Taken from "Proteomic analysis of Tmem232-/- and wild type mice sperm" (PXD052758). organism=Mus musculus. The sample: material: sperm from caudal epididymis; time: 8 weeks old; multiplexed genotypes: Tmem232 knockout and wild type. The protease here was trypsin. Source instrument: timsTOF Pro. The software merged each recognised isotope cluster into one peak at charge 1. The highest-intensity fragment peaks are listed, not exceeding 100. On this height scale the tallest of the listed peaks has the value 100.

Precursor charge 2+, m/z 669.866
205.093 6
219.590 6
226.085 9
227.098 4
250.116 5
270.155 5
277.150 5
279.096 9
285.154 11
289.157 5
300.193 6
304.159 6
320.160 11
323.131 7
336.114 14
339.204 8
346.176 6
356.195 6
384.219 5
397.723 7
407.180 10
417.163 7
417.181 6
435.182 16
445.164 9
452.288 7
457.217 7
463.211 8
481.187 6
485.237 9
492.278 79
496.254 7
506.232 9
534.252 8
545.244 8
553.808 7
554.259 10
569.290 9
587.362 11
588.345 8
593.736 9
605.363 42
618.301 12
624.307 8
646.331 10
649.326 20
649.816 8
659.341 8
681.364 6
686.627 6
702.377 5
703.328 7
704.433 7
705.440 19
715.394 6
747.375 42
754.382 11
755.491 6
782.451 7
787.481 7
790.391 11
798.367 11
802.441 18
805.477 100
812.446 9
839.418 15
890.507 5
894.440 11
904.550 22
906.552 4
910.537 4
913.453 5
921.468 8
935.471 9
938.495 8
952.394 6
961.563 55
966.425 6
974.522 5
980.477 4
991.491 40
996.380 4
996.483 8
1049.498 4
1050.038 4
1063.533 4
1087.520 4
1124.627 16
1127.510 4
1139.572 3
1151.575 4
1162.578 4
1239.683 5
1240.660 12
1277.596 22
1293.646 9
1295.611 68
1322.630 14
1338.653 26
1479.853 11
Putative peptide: VN(deam)YGVTVLPTFK [0.98]
Modifications: deamidation on N2
Chemical formula: C64H99N13O18
Theoretical neutral mass: 1337.7231 Da
Backbone bonds with an ion: 7 of 11
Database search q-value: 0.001
From protein: Maltose/maltodextrin-binding periplasmic protein (malE, P0AEX9)
Residues: 266-277
Taxon: Escherichia coli
Measured neutral mass: 1337.717 Da
Ion assignments: y2-NH3 (277.150), int(YGV) (320.160), int(N(deam)YG) (336.114), int(PTF) (346.176), b4-H2O (417.181), b4 (435.182), y4 (492.278), b5 (534.252), y10-H2O++ (553.808), y5-H2O (587.362), y5-NH3 (588.345), y5 (605.363), y6 (704.433), y7 (805.477), y8 (904.550), y9 (961.563), y10 (1124.627)